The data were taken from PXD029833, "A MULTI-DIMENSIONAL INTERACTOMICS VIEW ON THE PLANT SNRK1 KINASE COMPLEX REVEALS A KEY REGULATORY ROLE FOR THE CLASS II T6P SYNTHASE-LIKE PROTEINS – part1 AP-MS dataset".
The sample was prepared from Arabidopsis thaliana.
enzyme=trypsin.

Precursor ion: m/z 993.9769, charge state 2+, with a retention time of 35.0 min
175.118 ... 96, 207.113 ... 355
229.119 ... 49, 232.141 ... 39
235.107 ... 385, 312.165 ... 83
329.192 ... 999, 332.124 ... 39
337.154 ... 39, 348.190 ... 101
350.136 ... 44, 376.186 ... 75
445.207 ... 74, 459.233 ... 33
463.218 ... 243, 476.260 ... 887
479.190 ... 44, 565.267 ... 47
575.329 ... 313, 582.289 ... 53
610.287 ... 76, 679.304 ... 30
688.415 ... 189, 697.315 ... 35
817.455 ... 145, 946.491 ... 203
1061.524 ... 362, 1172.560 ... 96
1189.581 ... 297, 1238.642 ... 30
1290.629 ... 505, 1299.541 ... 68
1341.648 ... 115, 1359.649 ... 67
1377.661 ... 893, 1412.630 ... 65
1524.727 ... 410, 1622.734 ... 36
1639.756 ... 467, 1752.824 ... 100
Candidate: SFLDFSTQDEEIVFPGR, 99%
Calculated monoisotopic mass: 1985.9371 Da | Precursor error: +1.1 ppm | Bond coverage: 15 of 16 | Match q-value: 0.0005 | Neutral mass: 1985.939 Da | Residues whose order the peaks leave open: S1-F2
Peaks accounted for: 329.19 -> y3, 1377.66 -> y12, 476.26 -> y4, 1290.63 -> y11, 1639.76 -> y14, 1524.73 -> y13, 235.11 -> b2, 1061.52 -> y9, 207.11 -> a2, 575.33 -> y5, 1189.58 -> y10, 463.22 -> b4, 946.49 -> y8, 688.42 -> y6, 817.46 -> y7, 348.19 -> b3, 1172.56 -> y10-NH3, 175.12 -> y1, 312.17 -> y3-NH3, 610.29 -> b5, 376.19 -> int. FLD, 445.21 -> b4-H2O, 1299.54 -> b11, 1359.65 -> y12-H2O, 1412.63 -> b12, 582.29 -> a5, 229.12 -> int. LD, 350.14 -> int. DFS, 232.14 -> y2, 332.12 -> int. DFS-H2O, 1622.73 -> y14-NH3, 697.32 -> b6, 459.23 -> y4-NH3, 679.30 -> b6-H2O